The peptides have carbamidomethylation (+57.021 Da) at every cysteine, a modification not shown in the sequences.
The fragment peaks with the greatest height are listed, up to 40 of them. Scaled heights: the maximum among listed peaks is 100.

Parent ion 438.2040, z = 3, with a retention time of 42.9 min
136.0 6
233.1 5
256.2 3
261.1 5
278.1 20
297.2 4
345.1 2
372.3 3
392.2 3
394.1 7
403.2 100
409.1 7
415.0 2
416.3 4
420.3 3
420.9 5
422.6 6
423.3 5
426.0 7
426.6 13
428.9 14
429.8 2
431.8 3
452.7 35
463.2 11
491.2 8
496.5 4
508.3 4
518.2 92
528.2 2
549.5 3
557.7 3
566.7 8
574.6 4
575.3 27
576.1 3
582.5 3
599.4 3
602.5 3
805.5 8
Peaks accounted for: 256.2 -> y2 +AR[Label:13C(6)15N(4)], 297.2 -> y5++ +HAE, 805.5 -> y7 +PD, 403.2 -> y7++, 452.7 -> y8++ +V, 518.2 -> y9++ +M, 575.3 -> y10++ +N, 278.1 -> b2 +YN, 409.1 -> b3 +M, 508.3 -> b4 +V, 428.9 -> b7++ +PDH, 261.1 -> b2-NH3, 392.2 -> b3-NH3, 491.2 -> b4-NH3, 566.7 -> y10-H2O++ or y10-NH3++
Proposed peptide: YNMVPDHAEAR[Label:13C(6)15N(4)] (99%)
Modifications: a heavy SILAC label on R11
Elemental formula: C49[13C]6H83N13[15N]4O18S
Calculated mass: 1311.5905 Da
Precursor mass error: -0.3 ppm
Share of listed intensity explained: 75%
Bond coverage: 7 of 10
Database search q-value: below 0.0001
Protein: Putative dipeptidase SAV1751 (SAV1751, Q7A2R1)
Location: 215-225
Organism: Staphylococcus aureus
Precursor neutral mass: 1311.590 Da
Stretches of unproven order: P5-D6, A8-E9, A10-R11

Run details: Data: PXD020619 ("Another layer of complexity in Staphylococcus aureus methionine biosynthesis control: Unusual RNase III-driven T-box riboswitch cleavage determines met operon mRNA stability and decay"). The analysed material came from Staphylococcus aureus subsp. aureus str. Newman. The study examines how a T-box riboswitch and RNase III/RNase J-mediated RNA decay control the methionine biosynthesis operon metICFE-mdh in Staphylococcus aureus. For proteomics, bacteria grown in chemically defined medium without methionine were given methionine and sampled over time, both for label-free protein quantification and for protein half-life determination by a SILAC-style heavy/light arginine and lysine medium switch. Proteolytic enzyme: trypsin. The method of fragmentation was CID. Expect fragment mass errors of up to 0.5 m/z.